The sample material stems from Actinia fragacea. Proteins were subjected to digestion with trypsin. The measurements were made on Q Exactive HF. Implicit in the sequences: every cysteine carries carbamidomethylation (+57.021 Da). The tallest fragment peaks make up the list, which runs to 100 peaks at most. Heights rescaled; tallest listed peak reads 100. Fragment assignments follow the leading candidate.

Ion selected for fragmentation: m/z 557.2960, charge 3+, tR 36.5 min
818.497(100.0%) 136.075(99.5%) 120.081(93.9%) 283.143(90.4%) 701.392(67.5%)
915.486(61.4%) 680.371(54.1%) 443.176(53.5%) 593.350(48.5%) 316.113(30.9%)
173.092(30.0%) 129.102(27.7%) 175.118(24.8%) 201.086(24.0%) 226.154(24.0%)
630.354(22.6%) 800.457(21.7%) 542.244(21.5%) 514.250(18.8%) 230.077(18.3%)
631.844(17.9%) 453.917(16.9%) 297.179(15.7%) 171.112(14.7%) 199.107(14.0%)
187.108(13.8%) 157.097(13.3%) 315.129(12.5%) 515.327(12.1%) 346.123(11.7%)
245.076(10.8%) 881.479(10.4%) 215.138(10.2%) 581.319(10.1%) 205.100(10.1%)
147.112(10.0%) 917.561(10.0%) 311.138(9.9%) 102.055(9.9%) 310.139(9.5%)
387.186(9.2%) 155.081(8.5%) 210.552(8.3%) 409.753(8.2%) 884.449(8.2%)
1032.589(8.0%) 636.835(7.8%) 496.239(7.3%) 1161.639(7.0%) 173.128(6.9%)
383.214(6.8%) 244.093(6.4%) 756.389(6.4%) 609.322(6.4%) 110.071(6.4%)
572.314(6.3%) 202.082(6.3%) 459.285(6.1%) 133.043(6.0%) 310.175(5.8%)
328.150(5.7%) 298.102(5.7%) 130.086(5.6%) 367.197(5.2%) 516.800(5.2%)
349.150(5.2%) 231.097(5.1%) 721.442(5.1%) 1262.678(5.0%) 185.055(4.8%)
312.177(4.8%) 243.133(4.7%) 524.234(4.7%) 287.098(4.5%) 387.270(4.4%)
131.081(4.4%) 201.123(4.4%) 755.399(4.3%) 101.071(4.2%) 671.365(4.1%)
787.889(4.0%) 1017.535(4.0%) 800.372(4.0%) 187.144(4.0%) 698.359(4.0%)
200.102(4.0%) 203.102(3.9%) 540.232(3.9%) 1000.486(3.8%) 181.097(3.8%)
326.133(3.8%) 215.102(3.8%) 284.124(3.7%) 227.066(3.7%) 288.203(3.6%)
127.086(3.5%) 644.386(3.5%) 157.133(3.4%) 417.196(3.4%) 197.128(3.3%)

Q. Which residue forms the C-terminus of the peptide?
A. Arginine (R)

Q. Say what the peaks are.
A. 175.118 = y1 | 312.177 = y2 | 383.214 = y3 | 593.350 = y5 | 297.179 = y5²⁺ | 721.442 = y6 | 818.497 = y7 | 409.753 = y7²⁺ | 917.561 = y8 | 459.285 = y8²⁺ | 1032.589 = y9 | 516.800 = y9²⁺ | 1161.639 = y10 | 581.319 = y10²⁺ | 1262.678 = y11 | 631.844 = y11²⁺ | 680.371 = y12²⁺ | 453.917 = y12³⁺ | 311.138 = b2 | 572.314 = y10-H2O²⁺ | 671.365 = y12-H2O²⁺ | 283.143 = a2 | 171.112 = internal-PT-CO | 181.097 = internal-PT-H2O | 187.108 = internal-DV-CO | 197.128 = internal-VP | 199.107 = internal-PT | 203.102 = internal-TE-CO | 215.102 = internal-DV | 226.154 = internal-PK | 227.066 = internal-ED-H2O | 231.097 = internal-TE | 245.076 = internal-ED | 310.139 = internal-PTE-H2O | 328.150 = internal-PTE | 346.123 = internal-TED | 443.176 = internal-PTED | 542.244 = internal-PTEDV | 644.386 = internal-PKPLAH | 102.055 = E immonium | 110.071 = H immonium | 120.081 = F immonium | 136.075 = Y immonium

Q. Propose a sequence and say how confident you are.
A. FYPTEDVPKPLAHR, probability 99%